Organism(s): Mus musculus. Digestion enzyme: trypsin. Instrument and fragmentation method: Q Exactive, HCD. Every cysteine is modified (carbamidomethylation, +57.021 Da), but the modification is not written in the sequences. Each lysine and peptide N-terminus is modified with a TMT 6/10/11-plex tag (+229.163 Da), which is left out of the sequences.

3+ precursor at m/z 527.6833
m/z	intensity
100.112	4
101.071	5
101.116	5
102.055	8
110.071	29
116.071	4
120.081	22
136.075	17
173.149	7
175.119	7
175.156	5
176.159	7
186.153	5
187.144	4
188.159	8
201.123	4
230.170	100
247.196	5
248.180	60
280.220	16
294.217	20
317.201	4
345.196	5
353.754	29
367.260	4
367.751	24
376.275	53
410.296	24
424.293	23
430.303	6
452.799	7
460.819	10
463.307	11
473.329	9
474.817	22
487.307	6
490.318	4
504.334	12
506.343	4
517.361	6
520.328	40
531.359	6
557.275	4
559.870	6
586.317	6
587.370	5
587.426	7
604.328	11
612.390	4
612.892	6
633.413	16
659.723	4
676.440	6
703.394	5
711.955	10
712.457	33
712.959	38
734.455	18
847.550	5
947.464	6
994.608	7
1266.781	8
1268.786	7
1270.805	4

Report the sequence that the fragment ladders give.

The neutral mass is 1580.028 Da for the 3+ precursor at m/z 527.6833.

y series, C-terminal end first, starting from the mass of water plus a proton (19.018):
y1 376.275: +357.257 = K(+229.16)
y2 463.307: +87.032 = S
y3 520.328: +57.021 = G
y4 633.413: +113.085 = L/I
y5 734.455: +101.042 = T
y6 847.550: +113.095 = L/I
y7 994.608: +147.058 = F
MH+ - last y ion: 586.43 = K(+229.16) with the terminal +229.16

The peptide assignment is KFLTLGSK, for which the calculated mass is 1580.027 Da. The mass differences alone cannot distinguish L from I.

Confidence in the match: high, 99%
Ion assignments: Imm-F (120.081), intact tag (230.170), b1++ (294.217), b2++ (367.751), y1+ (376.275), b3++ (424.293), y2+ (463.307), b4++ (474.817), y3+ (520.328), b5++ (531.359), b6++ (559.870), b1+ (587.426), y4+ (633.413), y5+ (734.455), y6+ (847.550), y7+ (994.608)